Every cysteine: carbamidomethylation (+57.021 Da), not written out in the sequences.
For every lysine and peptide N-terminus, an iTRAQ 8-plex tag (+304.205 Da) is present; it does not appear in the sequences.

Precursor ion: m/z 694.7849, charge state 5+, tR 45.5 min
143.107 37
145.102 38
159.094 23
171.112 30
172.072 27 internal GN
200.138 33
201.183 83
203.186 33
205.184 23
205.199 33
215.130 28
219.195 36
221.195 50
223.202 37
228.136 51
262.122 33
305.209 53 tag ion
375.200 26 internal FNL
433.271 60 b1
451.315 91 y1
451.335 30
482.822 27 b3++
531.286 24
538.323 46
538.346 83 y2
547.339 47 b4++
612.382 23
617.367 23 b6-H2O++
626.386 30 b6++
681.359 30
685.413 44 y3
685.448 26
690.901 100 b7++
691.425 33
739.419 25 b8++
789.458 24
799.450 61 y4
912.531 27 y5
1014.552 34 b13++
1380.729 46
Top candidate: QKVEGTEPTTSFNLFVGNLNFSK (99%)
Elemental formula: C136[13C]21H249N38[15N]3O46
Mass error: -4.0 ppm
Intensity explained: 47%
Backbone bonds with an ion: 12 of 22
Species: Felis catus
Order not fixed by the main ion series: K2-V3, G5-T6, T9-N13, L14-N18

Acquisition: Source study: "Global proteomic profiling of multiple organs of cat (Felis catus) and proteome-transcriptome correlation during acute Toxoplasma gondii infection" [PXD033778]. Sample organism: Felis catus. Recorded for this sample: time: 7 days post-infection. Proteins were proteolysed with trypsin. Acquisition was done on TripleTOF 5600.